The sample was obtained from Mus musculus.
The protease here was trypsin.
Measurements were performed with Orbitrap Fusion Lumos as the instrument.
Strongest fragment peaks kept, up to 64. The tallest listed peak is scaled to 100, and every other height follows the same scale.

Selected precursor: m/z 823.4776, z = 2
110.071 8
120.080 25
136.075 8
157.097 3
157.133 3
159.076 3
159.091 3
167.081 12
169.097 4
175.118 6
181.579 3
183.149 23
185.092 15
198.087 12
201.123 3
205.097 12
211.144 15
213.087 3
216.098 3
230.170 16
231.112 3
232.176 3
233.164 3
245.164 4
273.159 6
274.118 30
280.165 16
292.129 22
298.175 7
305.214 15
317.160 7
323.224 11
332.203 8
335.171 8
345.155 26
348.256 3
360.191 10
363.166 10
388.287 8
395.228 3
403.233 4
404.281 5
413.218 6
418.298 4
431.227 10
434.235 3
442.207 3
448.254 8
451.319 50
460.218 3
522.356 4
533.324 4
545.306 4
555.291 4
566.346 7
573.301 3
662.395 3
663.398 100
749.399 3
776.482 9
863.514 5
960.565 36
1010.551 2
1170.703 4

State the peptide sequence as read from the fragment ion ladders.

Given a precursor m/z of 823.4776 and a charge of 2+, the neutral mass equals 1644.941 Da.

The y ladder begins at 19.018 (water plus a proton) and is read from the C-terminus:
y1 451.319: +432.301 = K(+304.21)
y2 566.346: +115.027 = D
y3 663.398: +97.052 = P
y4 776.482: +113.084 = L/I
y5 863.514: +87.032 = S
y6 960.565: +97.051 = P
y8 1170.703: +210.138 = perhaps L/I + P (order unknown)
The last y ion falls 475.24 short of MH+, which corresponds to an unassigned stretch

b ions in order from the N-terminus, measured from a proton (1.007):
b2 205.097: +204.090 = perhaps F + G (order unknown)
b3 292.129: +87.032 = S
b4 363.166: +71.037 = A
b6 573.301: +210.135 = perhaps L/I + P (order unknown)

Joining the ladders at b 363.166 and y 1170.703: 113.09 = L/I
Joining the ladders at b 573.301 and y 1170.703: 97.05 = P
Joining the ladders at b 573.301 and y 960.565: 113.09 = L/I

These steps get as far as {204.090}SALPLPSLPDK(tmtpro), leaving the gaps open. L stands for leucine or isoleucine, which have the same mass.

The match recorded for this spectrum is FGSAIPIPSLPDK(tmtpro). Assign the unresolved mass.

The gap of 204.090 is FG, calculated 204.090.
Whole peptide: calculated 1644.941 Da, measured 1644.941.

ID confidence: firm, 99%
Assignments: [(451.319, "y1"), (566.346, "y2"), (663.398, "y3"), (776.482, "y4"), (863.514, "y5"), (960.565, "y6"), (1170.703, "y8"), (205.097, "b2"), (292.129, "b3"), (363.166, "b4"), (573.301, "b6"), (274.118, "b3-H2O"), (345.155, "b4-H2O"), (555.291, "b6-H2O"), (335.171, "a4"), (545.306, "a6"), (157.097, "internal PS-CO"), (159.076, "internal SA"), (167.081, "internal PS-H2O"), (183.149, "internal IP-CO"), (185.092, "internal PS"), (198.087, "internal GSA-H2O"), (201.123, "internal SL"), (211.144, "internal IP"), (213.087, "internal PD"), (216.098, "internal GSA"), (280.165, "internal IPS-H2O"), (298.175, "internal IPS"), (395.228, "internal PIPS"), (120.080, "F immonium"), (305.214, "intact tag")]